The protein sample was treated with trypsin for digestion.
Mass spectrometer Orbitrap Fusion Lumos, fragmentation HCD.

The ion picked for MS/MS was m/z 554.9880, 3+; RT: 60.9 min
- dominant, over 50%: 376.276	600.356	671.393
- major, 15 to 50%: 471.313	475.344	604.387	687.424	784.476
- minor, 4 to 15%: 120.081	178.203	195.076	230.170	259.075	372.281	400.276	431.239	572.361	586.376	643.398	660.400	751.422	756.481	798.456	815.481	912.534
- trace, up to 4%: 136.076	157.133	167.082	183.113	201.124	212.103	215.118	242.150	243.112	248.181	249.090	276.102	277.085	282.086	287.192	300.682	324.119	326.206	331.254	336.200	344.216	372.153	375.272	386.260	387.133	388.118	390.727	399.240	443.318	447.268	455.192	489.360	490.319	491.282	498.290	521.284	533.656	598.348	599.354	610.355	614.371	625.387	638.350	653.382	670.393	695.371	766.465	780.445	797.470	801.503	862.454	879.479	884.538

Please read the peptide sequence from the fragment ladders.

Precursor m/z 554.9880 at 3+ works out to 1661.942 Da neutral mass.

y series, read from the C-terminus, starting from water plus a proton (19.018):
y1 376.276: +357.258 = K(+229.16)
y2 475.344: +99.068 = V
y3 604.387: +129.043 = E
y4 751.422: +147.035 = M(+15.99)
y5 879.479: +128.057 = Q
From the last y ion up to MH+: 783.47 = a gap, left open

b ladder (N-terminus first), start = proton (1.007):
b1 287.192: +286.185 = G with the terminal +229.16
b2 400.276: +113.084 = L/I
b3 471.313: +71.037 = A
b4 600.356: +129.043 = E
b5 671.393: +71.037 = A
b6 784.476: +113.083 = L/I
b7 912.534: +128.058 = Q

The spectrum is assigned to [TMT6plex]-GLAEALQM[Oxidation]EVK[TMT6plex], calculated mass 1661.943 Da. The steps do not tell L from I, so the letters chosen there are not shown by the ladders.

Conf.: confident, 99%
Ion assignments: 671.393 b5, 600.356 b4, 376.276 y1, 475.344 y2, 604.387 y3, 687.424 y4-CH4SO, 784.476 b6, 471.313 b3, 643.398 a5, 230.170 tag ion, 400.276 b2, 572.361 a4, 586.376 y3-H2O, 912.534 b7, 751.422 y4, 259.075 int(M[Oxidation]E-H2O), 756.481 a6, 431.239 y5-H2O^2+, 815.481 y5-CH4SO, 372.281 a2, 287.192 b1, 653.382 b5-H2O, 862.454 y5-NH3, 443.318 a3, 242.150 int(LQ), 249.090 int(M[Oxidation]E-CO), 277.085 int(M[Oxidation]E), 879.479 y5, 884.538 a7, 276.102 int(QM[Oxidation]), 533.656 prec-CH4SO^3+, 766.465 b6-H2O